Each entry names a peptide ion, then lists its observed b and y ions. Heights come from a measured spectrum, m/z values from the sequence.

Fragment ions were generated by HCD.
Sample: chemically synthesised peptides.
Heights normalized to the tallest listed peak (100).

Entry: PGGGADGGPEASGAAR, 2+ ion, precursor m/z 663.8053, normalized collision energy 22
- mass:155.081 | rel_int:2 | assignment:b_2
- mass:175.119 | rel_int:2 | assignment:y_1
- mass:212.103 | rel_int:4 | assignment:b_3
- mass:246.156 | rel_int:4 | assignment:y_2
- mass:269.124 | rel_int:4 | assignment:b_4
- mass:340.162 | rel_int:27 | assignment:b_5
- mass:374.215 | rel_int:8 | assignment:y_4
- mass:455.188 | rel_int:100 | assignment:b_6
- mass:461.247 | rel_int:16 | assignment:y_5
- mass:512.210 | rel_int:3 | assignment:b_7
- mass:532.284 | rel_int:14 | assignment:y_6
- mass:569.231 | rel_int:8 | assignment:b_8
- mass:586.768 | rel_int:20 | assignment:y_14 2+
- mass:615.279 | rel_int:19 | assignment:y_15 2+
- mass:758.379 | rel_int:27 | assignment:y_8
- mass:795.327 | rel_int:6 | assignment:b_10
- mass:815.401 | rel_int:17 | assignment:y_9
- mass:866.364 | rel_int:7 | assignment:b_11
- mass:872.422 | rel_int:97 | assignment:y_10
- mass:987.449 | rel_int:32 | assignment:y_11
- mass:1058.486 | rel_int:3 | assignment:y_12
- mass:1152.492 | rel_int:3 | assignment:b_15
- mass:1172.529 | rel_int:8 | assignment:y_14
- mass:1229.551 | rel_int:8 | assignment:y_15

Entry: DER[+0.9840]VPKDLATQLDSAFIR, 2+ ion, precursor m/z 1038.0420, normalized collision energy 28
- mass:175.119 | rel_int:10 | assignment:y_1
- mass:245.077 | rel_int:33 | assignment:b_2
- mass:402.162 | rel_int:69 | assignment:b_3
- mass:435.271 | rel_int:1 | assignment:y_3
- mass:501.230 | rel_int:15 | assignment:b_4
- mass:506.309 | rel_int:2 | assignment:y_4
- mass:593.341 | rel_int:34 | assignment:y_5
- mass:708.367 | rel_int:9 | assignment:y_6
- mass:739.404 | rel_int:5 | assignment:y_13 2+
- mass:787.930 | rel_int:94 | assignment:y_14 2+
- mass:821.452 | rel_int:10 | assignment:y_7
- mass:837.465 | rel_int:40 | assignment:y_15 2+
- mass:841.405 | rel_int:2 | assignment:b_7
- mass:916.007 | rel_int:4 | assignment:y_16 2+
- mass:949.510 | rel_int:8 | assignment:y_8
- mass:980.529 | rel_int:5 | assignment:y_17 2+
- mass:1050.558 | rel_int:20 | assignment:y_9
- mass:1121.595 | rel_int:22 | assignment:y_10
- mass:1234.679 | rel_int:17 | assignment:y_11
- mass:1349.706 | rel_int:20 | assignment:y_12
- mass:1477.801 | rel_int:5 | assignment:y_13
- mass:1574.854 | rel_int:100 | assignment:y_14
- mass:1673.922 | rel_int:6 | assignment:y_15

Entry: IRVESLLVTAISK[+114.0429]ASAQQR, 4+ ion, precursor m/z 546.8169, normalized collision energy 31
- mass:175.119 | rel_int:9 | assignment:y_1
- mass:303.178 | rel_int:10 | assignment:y_2
- mass:349.713 | rel_int:6 | assignment:b_6 2+
- mass:406.255 | rel_int:10 | assignment:b_7 2+
- mass:431.236 | rel_int:16 | assignment:y_3
- mass:451.744 | rel_int:17 | assignment:y_7 2+
- mass:455.790 | rel_int:5 | assignment:b_8 2+
- mass:495.260 | rel_int:56 | assignment:y_8 2+
- mass:498.303 | rel_int:6 | assignment:b_4
- mass:502.273 | rel_int:20 | assignment:y_4
- mass:506.314 | rel_int:9 | assignment:b_9 2+
- mass:551.802 | rel_int:56 | assignment:y_9 2+
- mass:585.336 | rel_int:23 | assignment:b_5
- mass:587.320 | rel_int:34 | assignment:y_10 2+
- mass:589.305 | rel_int:51 | assignment:y_5
- mass:637.844 | rel_int:57 | assignment:y_11 2+
- mass:660.342 | rel_int:62 | assignment:y_6
- mass:687.378 | rel_int:35 | assignment:y_12 2+
- mass:698.420 | rel_int:95 | assignment:b_6
- mass:811.504 | rel_int:100 | assignment:b_7
- mass:902.480 | rel_int:14 | assignment:y_7
- mass:910.572 | rel_int:22 | assignment:b_8
- mass:989.512 | rel_int:35 | assignment:y_8
- mass:1102.596 | rel_int:5 | assignment:y_9

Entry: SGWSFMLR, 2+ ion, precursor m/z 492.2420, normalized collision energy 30
- mass:145.061 | rel_int:8 | assignment:b_2
- mass:175.119 | rel_int:13 | assignment:y_1
- mass:288.203 | rel_int:7 | assignment:y_2
- mass:331.140 | rel_int:14 | assignment:b_3
- mass:418.172 | rel_int:7 | assignment:b_4
- mass:419.243 | rel_int:24 | assignment:y_3
- mass:566.312 | rel_int:51 | assignment:y_4
- mass:653.344 | rel_int:100 | assignment:y_5
- mass:839.423 | rel_int:15 | assignment:y_6
- mass:896.445 | rel_int:7 | assignment:y_7

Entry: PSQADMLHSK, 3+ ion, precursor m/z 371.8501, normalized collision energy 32
- mass:147.113 | rel_int:45 | assignment:y_1
- mass:185.092 | rel_int:22 | assignment:b_2
- mass:186.106 | rel_int:10 | assignment:y_3 2+
- mass:234.145 | rel_int:66 | assignment:y_2
- mass:242.648 | rel_int:7 | assignment:y_4 2+
- mass:308.168 | rel_int:12 | assignment:y_5 2+
- mass:313.151 | rel_int:30 | assignment:b_3
- mass:371.204 | rel_int:100 | assignment:y_3
- mass:384.188 | rel_int:22 | assignment:b_4
- mass:484.219 | rel_int:3 | assignment:b_9 2+
- mass:484.288 | rel_int:42 | assignment:y_4
- mass:499.215 | rel_int:51 | assignment:b_5
- mass:615.328 | rel_int:27 | assignment:y_5
- mass:630.255 | rel_int:7 | assignment:b_6
- mass:730.355 | rel_int:28 | assignment:y_6
- mass:801.392 | rel_int:38 | assignment:y_7

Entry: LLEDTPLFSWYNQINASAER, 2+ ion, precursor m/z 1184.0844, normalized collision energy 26
- mass:175.119 | rel_int:15 | assignment:y_1
- mass:227.175 | rel_int:19 | assignment:b_2
- mass:375.199 | rel_int:7 | assignment:y_3
- mass:462.231 | rel_int:26 | assignment:y_4
- mass:471.245 | rel_int:11 | assignment:b_4
- mass:533.268 | rel_int:15 | assignment:y_5
- mass:572.293 | rel_int:37 | assignment:b_5
- mass:647.311 | rel_int:41 | assignment:y_6
- mass:669.345 | rel_int:11 | assignment:b_6
- mass:760.395 | rel_int:26 | assignment:y_7
- mass:782.429 | rel_int:15 | assignment:b_7
- mass:888.453 | rel_int:19 | assignment:y_8
- mass:898.442 | rel_int:100 | assignment:y_15 2+
- mass:929.498 | rel_int:26 | assignment:b_8
- mass:948.966 | rel_int:26 | assignment:y_16 2+
- mass:1002.496 | rel_int:41 | assignment:y_9
- mass:1016.530 | rel_int:15 | assignment:b_9
- mass:1165.560 | rel_int:59 | assignment:y_10
- mass:1351.639 | rel_int:56 | assignment:y_11
- mass:1365.672 | rel_int:7 | assignment:b_11
- mass:1438.671 | rel_int:100 | assignment:y_12
- mass:1585.739 | rel_int:41 | assignment:y_13
- mass:1698.823 | rel_int:7 | assignment:y_14
- mass:1795.876 | rel_int:59 | assignment:y_15

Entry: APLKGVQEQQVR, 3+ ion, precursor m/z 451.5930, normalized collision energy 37
- mass:169.097 | rel_int:26 | assignment:b_2
- mass:175.119 | rel_int:75 | assignment:y_1
- mass:274.187 | rel_int:43 | assignment:y_2
- mass:282.181 | rel_int:7 | assignment:b_3
- mass:394.206 | rel_int:2 | assignment:y_6 2+
- mass:402.246 | rel_int:80 | assignment:y_3
- mass:410.276 | rel_int:3 | assignment:b_4
- mass:412.237 | rel_int:3 | assignment:b_8 2+
- mass:530.305 | rel_int:99 | assignment:y_4
- mass:536.299 | rel_int:51 | assignment:y_9 2+
- mass:566.366 | rel_int:8 | assignment:b_6
- mass:592.841 | rel_int:12 | assignment:y_10 2+
- mass:659.347 | rel_int:92 | assignment:y_5
- mass:694.425 | rel_int:5 | assignment:b_7
- mass:787.406 | rel_int:41 | assignment:y_6
- mass:823.467 | rel_int:3 | assignment:b_8
- mass:886.474 | rel_int:13 | assignment:y_7
- mass:943.496 | rel_int:100 | assignment:y_8
- mass:1071.591 | rel_int:18 | assignment:y_9
- mass:1184.675 | rel_int:3 | assignment:y_10

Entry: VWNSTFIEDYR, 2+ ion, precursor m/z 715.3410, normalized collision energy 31
- mass:175.119 | rel_int:7 | assignment:y_1
- mass:286.155 | rel_int:41 | assignment:b_2
- mass:338.182 | rel_int:62 | assignment:y_2
- mass:400.198 | rel_int:8 | assignment:b_3
- mass:453.209 | rel_int:7 | assignment:y_3
- mass:487.230 | rel_int:2 | assignment:b_4
- mass:582.252 | rel_int:13 | assignment:y_4
- mass:695.336 | rel_int:20 | assignment:y_5
- mass:842.404 | rel_int:34 | assignment:y_6
- mass:943.452 | rel_int:26 | assignment:y_7
- mass:1030.484 | rel_int:43 | assignment:y_8
- mass:1144.527 | rel_int:100 | assignment:y_9
- mass:1330.606 | rel_int:6 | assignment:y_10

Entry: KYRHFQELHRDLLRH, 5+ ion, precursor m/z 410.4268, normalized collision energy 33
- mass:156.077 | rel_int:100 | assignment:y_1
- mass:213.135 | rel_int:2 | assignment:y_3 2+
- mass:244.803 | rel_int:2 | assignment:b_5 3+
- mass:269.677 | rel_int:7 | assignment:y_4 2+
- mass:270.496 | rel_int:4 | assignment:y_6 3+
- mass:293.166 | rel_int:5 | assignment:b_4 2+
- mass:312.178 | rel_int:17 | assignment:y_2
- mass:316.182 | rel_int:9 | assignment:y_7 3+
- mass:353.877 | rel_int:10 | assignment:y_8 3+
- mass:405.241 | rel_int:66 | assignment:y_6 2+
- mass:425.262 | rel_int:14 | assignment:y_3
- mass:430.730 | rel_int:7 | assignment:b_6 2+
- mass:448.267 | rel_int:2 | assignment:b_3
- mass:473.770 | rel_int:51 | assignment:y_7 2+
- mass:488.600 | rel_int:6 | assignment:y_11 3+
- mass:495.251 | rel_int:7 | assignment:b_7 2+
- mass:504.260 | rel_int:4 | assignment:b_11 3+
- mass:530.312 | rel_int:21 | assignment:y_8 2+
- mass:534.287 | rel_int:5 | assignment:y_12 3+
- mass:538.346 | rel_int:8 | assignment:y_4
- mass:579.650 | rel_int:2 | assignment:b_13 3+
- mass:585.326 | rel_int:4 | assignment:b_4
- mass:586.320 | rel_int:9 | assignment:y_13 3+
- mass:594.833 | rel_int:29 | assignment:y_9 2+
- mass:653.373 | rel_int:9 | assignment:y_5
- mass:658.863 | rel_int:16 | assignment:y_10 2+
- mass:732.394 | rel_int:10 | assignment:b_5

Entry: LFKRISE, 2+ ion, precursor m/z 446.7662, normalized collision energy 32
- mass:148.060 | rel_int:7 | assignment:y_1
- mass:235.092 | rel_int:9 | assignment:y_2
- mass:261.160 | rel_int:4 | assignment:b_2
- mass:316.690 | rel_int:5 | assignment:y_5 2+
- mass:390.224 | rel_int:32 | assignment:y_6 2+
- mass:504.278 | rel_int:17 | assignment:y_4
- mass:545.356 | rel_int:7 | assignment:b_4
- mass:632.373 | rel_int:100 | assignment:y_5
- mass:658.440 | rel_int:2 | assignment:b_5
- mass:779.441 | rel_int:70 | assignment:y_6

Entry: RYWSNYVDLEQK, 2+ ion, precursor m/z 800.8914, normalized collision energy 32
- mass:147.113 | rel_int:21 | assignment:y_1
- mass:275.171 | rel_int:26 | assignment:y_2
- mass:320.172 | rel_int:3 | assignment:b_2
- mass:404.214 | rel_int:9 | assignment:y_3
- mass:435.698 | rel_int:5 | assignment:b_6 2+
- mass:485.233 | rel_int:3 | assignment:b_7 2+
- mass:506.251 | rel_int:6 | assignment:b_3
- mass:517.298 | rel_int:24 | assignment:y_4
- mass:542.746 | rel_int:5 | assignment:b_8 2+
- mass:593.283 | rel_int:4 | assignment:b_4
- mass:599.288 | rel_int:2 | assignment:b_9 2+
- mass:632.325 | rel_int:10 | assignment:y_5
- mass:707.326 | rel_int:17 | assignment:b_5
- mass:731.393 | rel_int:3 | assignment:y_6
- mass:870.389 | rel_int:23 | assignment:b_6
- mass:894.457 | rel_int:2 | assignment:y_7
- mass:969.458 | rel_int:18 | assignment:b_7
- mass:1084.485 | rel_int:100 | assignment:b_8
- mass:1095.532 | rel_int:2 | assignment:y_9
- mass:1197.569 | rel_int:19 | assignment:b_9
- mass:1281.611 | rel_int:3 | assignment:y_10
- mass:1326.611 | rel_int:45 | assignment:b_10
- mass:1454.670 | rel_int:10 | assignment:b_11

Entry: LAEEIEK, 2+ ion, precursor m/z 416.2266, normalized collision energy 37
- mass:147.113 | rel_int:71 | assignment:y_1
- mass:185.128 | rel_int:50 | assignment:b_2
- mass:276.155 | rel_int:100 | assignment:y_2
- mass:314.171 | rel_int:7 | assignment:b_3
- mass:389.239 | rel_int:65 | assignment:y_3
- mass:443.214 | rel_int:22 | assignment:b_4
- mass:518.282 | rel_int:32 | assignment:y_4
- mass:647.325 | rel_int:40 | assignment:y_5
- mass:718.362 | rel_int:67 | assignment:y_6